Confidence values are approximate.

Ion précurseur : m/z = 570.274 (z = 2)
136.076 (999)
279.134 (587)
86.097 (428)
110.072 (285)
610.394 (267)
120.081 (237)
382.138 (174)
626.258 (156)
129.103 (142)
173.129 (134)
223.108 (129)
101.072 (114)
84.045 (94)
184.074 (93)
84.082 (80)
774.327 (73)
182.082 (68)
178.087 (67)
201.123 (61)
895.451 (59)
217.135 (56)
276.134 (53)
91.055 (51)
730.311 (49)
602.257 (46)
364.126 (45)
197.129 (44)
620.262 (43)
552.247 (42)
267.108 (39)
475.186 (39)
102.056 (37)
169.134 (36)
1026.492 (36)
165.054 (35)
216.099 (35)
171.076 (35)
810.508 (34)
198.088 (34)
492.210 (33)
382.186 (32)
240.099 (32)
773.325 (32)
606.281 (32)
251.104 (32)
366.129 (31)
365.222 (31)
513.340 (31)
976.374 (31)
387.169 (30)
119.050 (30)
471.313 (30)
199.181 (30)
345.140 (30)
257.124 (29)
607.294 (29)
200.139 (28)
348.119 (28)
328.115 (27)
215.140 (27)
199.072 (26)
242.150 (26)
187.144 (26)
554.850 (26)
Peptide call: QSEFQQLPY
Chance of being right: 0.99
Modified residues: none; Chemical formula: C52H74N12O17; Monoisotopic mass: 1138.5295 Da; Intensity explained: 53%; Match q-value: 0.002; Source protein: CCR4-NOT transcription complex subunit 1 (CNOT1, A5YKK6); Residues: 1982-1990; Taxon: Homo sapiens; Measured neutral mass: 1138.533 Da
Fragment ions: 84.045 imm. E-H2O, 86.097 imm. L/I, 101.072 a(1), 102.056 imm. E, 120.081 imm. F, 136.076 imm. Y, 182.082 y(1), 198.088 b(2)-H2O, 199.072 b(2)-NH3, 216.099 b(2), 242.150 int(QL), 257.124 int(QQ), 276.134 int(FQ), 279.134 y(2), 328.115 b(3)-NH3, 345.140 b(3), 475.186 b(4)-NH3, 492.210 b(4), 602.257 b(5)-H2O, 620.262 b(5), 730.311 b(6)-H2O

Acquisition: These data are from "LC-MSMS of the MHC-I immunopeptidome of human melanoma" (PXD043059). The specimen is from Homo sapiens. The analysis was done without digesting the sample with a protease. Analysis was carried out on orbitrap.